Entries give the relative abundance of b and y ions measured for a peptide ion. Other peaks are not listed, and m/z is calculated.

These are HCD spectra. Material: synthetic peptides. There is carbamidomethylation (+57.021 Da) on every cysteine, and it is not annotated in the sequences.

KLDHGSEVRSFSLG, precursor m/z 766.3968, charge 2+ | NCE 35
189.12: 52 y2+
242.19: 55 b2+
276.16: 13 y3+
357.21: 192 b3+
494.27: 169 b4+
511.77: 35 b9++
551.29: 35 b5+
555.29: 15 b10++
588.29: 376 y11++
628.82: 64 b11++
638.33: 19 b6+
645.81: 185 y12++
666.36: 104 y6+
672.34: 86 b12++
702.35: 155 y13++
728.88: 45 b13++
765.43: 288 y7+
767.37: 57 b7+
866.44: 26 b8+
894.47: 94 y8+
981.50: 273 y9+
1038.52: 999 y10+
1175.58: 444 y11+
1290.61: 162 y12+
1403.69: 48 y13+

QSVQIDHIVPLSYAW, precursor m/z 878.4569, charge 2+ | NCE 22
205.10: 233 y1+
216.10: 28 b2+
276.13: 405 y2+
315.17: 29 b3+
439.20: 128 y3+
443.22: 115 b4+
461.24: 61 b8++
510.78: 33 b9++
526.23: 102 y4+
556.31: 17 b5+
559.30: 41 b10++
615.85: 126 b11++
639.31: 12 y5+
659.36: 232 b12++
671.34: 20 b6+
736.37: 999 y6+
740.89: 175 b13++
776.41: 750 b14++
808.39: 15 b7+
835.43: 36 y7+
921.48: 71 b8+
1020.55: 940 b9+
1085.58: 8 y9+
1117.60: 10 b10+
1200.60: 17 y10+
1230.68: 114 b11+
1313.69: 13 y11+
1317.72: 92 b12+
1441.75: 14 y12+
1480.78: 86 b13+
1540.82: 9 y13+
1551.82: 56 b14+

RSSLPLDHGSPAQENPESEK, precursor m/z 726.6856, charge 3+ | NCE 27
147.11: 85 y1+
276.16: 48 y2+
363.19: 145 y3+
444.26: 82 b4+
453.74: 295 b8++
482.25: 366 b9++
492.23: 18 y4+
525.77: 999 b10++
541.31: 70 b5+
564.76: 221 y10++
574.30: 26 b11++
589.28: 163 y5+
608.28: 31 y11++
609.81: 108 b12++
654.39: 58 b6+
673.84: 82 b13++
703.33: 89 y6+
705.32: 196 y13++
738.37: 164 b14++
762.83: 35 y14++
769.42: 266 b7+
795.39: 230 b15++
832.37: 62 y7+
843.91: 19 b16++
867.90: 43 y16++
906.48: 55 b8+
908.43: 135 b17++
951.95: 35 b18++
960.43: 73 y8+
963.50: 21 b9+
1016.47: 63 b19++
1031.46: 47 y9+
1050.53: 90 b10+
1128.52: 481 y10+
1215.55: 82 y11+
1272.57: 171 y12+

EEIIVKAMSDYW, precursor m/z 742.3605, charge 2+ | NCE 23
205.10: 999 y1+
259.09: 548 b2+
368.16: 312 y2+
372.18: 392 b3+
485.26: 221 b4+
558.78: 54 b10++
570.22: 149 y4+
584.33: 151 b5+
613.32: 78 y10++
640.32: 75 b11++
701.26: 47 y5+
772.30: 51 y6+
783.46: 67 b7+
900.39: 461 y7+
914.50: 194 b8+
999.46: 562 y8+
1001.53: 63 b9+
1112.54: 557 y9+
1116.56: 394 b10+
1225.63: 207 y10+
1279.62: 549 b11+

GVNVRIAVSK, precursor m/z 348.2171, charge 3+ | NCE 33
147.11: 876 y1+
157.10: 287 b2+
234.14: 999 y2+
271.14: 43 b3+
333.21: 138 y3+
337.22: 43 y6++
386.76: 72 y7++
404.25: 89 y4+
405.25: 43 b8++
443.78: 504 y8++
517.33: 59 y5+
673.44: 108 y6+
710.43: 57 b7+

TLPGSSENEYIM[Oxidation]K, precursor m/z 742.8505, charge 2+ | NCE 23
147.11: 5 y1+
215.14: 36 b2+
294.15: 10 y2+
312.19: 1 b3+
369.21: 1 b4+
407.23: 5 y3+
456.25: 1 b5+
543.28: 1 b6+
558.75: 1 y9++
570.30: 6 y4+
587.26: 1 y10++
635.78: 999 y11++
672.32: 1 b7+
692.33: 9 y12++
699.34: 2 y5+
813.38: 4 y6+
915.41: 1 b9+
942.42: 3 y7+
1029.46: 6 y8+
1078.47: 1 b10+
1116.49: 5 y9+
1173.51: 8 y10+
1191.55: 1 b11+
1270.56: 44 y11+
1338.59: 1 b12+

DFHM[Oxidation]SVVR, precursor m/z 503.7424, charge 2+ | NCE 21
175.12: 87 y1+
263.10: 32 b2+
274.19: 34 y2+
372.69: 999 y6++
373.26: 21 y3+
400.16: 185 b3+
446.23: 513 y7++
460.29: 126 y4+
547.20: 62 b4+
607.32: 233 y5+
634.23: 10 b5+
733.30: 24 b6+
744.38: 109 y6+
832.37: 57 b7+

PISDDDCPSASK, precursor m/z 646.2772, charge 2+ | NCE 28
147.11: 34 y1+
211.14: 435 b2+
234.14: 84 y2+
298.18: 89 b3+
305.18: 34 y3+
325.15: 1 y6++
392.21: 14 y4+
413.20: 56 b4+
489.27: 156 y5+
528.23: 45 b5+
541.21: 8 y10++
597.75: 28 y11++
643.26: 57 b6+
649.30: 146 y6+
764.32: 73 y7+
803.29: 26 b7+
879.35: 80 y8+
987.37: 6 b9+
994.38: 108 y9+
1058.41: 15 b10+
1081.41: 999 y10+
1145.44: 8 b11+
1194.49: 124 y11+

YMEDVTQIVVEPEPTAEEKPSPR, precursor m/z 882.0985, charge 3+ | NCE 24
295.11: 173 b2+
424.15: 96 b3+
456.26: 56 y4+
539.18: 192 b4+
556.29: 291 y10++
638.25: 176 b5+
669.34: 778 y12++
733.86: 359 y13++
739.30: 40 b6+
783.39: 613 y14++
832.93: 999 y15++
867.36: 136 b7+
889.47: 565 y16++
953.50: 311 y17++
980.44: 224 b8+
1004.02: 852 y18++
1053.56: 71 y19++
1079.51: 86 b9+
1111.07: 251 y20++
1111.57: 352 y10+
1175.59: 475 y21++
1178.58: 56 b10+
1241.11: 52 y22++
1307.62: 55 b11+
1337.67: 290 y12+
1466.71: 77 y13+
1565.78: 48 y14+

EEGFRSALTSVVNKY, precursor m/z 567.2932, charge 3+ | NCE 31
182.08: 999 y1+
259.09: 119 b2+
262.15: 30 y4++
310.18: 458 y2+
311.68: 69 y5++
316.11: 8 b3+
355.20: 58 y6++
389.18: 66 b7++
405.72: 69 y7++
424.22: 500 y3+
445.72: 28 b8++
496.25: 21 b9++
523.29: 793 y4+
619.35: 19 y11++
622.36: 293 y5+
692.88: 15 y12++
706.32: 8 b6+
709.39: 411 y6+
721.39: 240 y13++
777.35: 144 b7+
785.91: 36 y14++
810.44: 238 y7+
890.44: 168 b8+
923.52: 34 y8+
991.48: 37 b9+
1078.52: 56 b10+
1177.58: 23 b11+

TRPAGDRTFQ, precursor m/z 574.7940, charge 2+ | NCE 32
147.08: 140 y1+
242.14: 37 b5++
258.16: 321 b2+
294.14: 45 y2+
377.70: 85 b7++
397.69: 7 y7++
426.25: 11 b4+
428.23: 48 b8++
446.22: 210 y8++
483.27: 11 b5+
501.76: 88 b9++
524.27: 36 y9++
551.29: 152 y4+
598.29: 142 b6+
666.32: 15 y5+
723.34: 78 y6+
794.38: 91 y7+
891.43: 999 y8+